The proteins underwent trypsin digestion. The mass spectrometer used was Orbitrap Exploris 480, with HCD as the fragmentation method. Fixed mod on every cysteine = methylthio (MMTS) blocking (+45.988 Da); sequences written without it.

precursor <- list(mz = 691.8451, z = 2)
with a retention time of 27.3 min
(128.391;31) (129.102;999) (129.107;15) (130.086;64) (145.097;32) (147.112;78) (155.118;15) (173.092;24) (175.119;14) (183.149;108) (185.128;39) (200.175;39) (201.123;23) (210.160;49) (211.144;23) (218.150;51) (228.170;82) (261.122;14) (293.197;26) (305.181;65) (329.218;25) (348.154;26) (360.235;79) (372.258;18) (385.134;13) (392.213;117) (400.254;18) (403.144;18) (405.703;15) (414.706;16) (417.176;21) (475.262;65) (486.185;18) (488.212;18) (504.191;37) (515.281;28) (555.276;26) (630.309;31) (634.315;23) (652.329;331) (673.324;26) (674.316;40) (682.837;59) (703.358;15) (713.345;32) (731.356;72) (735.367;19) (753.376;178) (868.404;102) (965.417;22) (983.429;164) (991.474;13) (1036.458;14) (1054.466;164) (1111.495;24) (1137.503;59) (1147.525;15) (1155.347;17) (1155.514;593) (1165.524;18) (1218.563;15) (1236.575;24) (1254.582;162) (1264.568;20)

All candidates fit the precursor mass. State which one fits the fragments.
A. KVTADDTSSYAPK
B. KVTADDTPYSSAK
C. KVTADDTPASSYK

B; KVTADDTPYSSAK. Matched b and y ion counts: 15 for A, 22 for B and 17 for C.

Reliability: firm
What each peak is: y1-H2O at 129.102; y1-NH3 at 130.086; int(TA-CO) at 145.097; y1 at 147.112; int(TA) at 173.092; a2 at 200.175; y2-NH3 at 201.123; b2-H2O at 210.160; b2-NH3 at 211.144; y2 at 218.150; b2 at 228.170; int(PY) at 261.122; y3 at 305.181; b3 at 329.218; int(PYS) at 348.154; a4 at 372.258; y4 at 392.213; b4 at 400.254; int(TADD) at 403.144; b8-H2O(2+) at 405.703; b8(2+) at 414.706; b5 at 515.281; y5 at 555.276; b6 at 630.309; y6-H2O at 634.315; y6 at 652.329; precursor-H2O(2+) at 682.837; a7 at 703.358; b7-H2O at 713.345; b7 at 731.356; y7-H2O at 735.367; y7 at 753.376; y8 at 868.404; y9-H2O at 965.417; y9 at 983.429; b9 at 991.474; y10-H2O at 1036.458; y10 at 1054.466; y11-H2O at 1137.503; b11-H2O at 1147.525; y11 at 1155.514; b11 at 1165.524; b12-H2O at 1218.563; b12 at 1236.575; y12 at 1254.582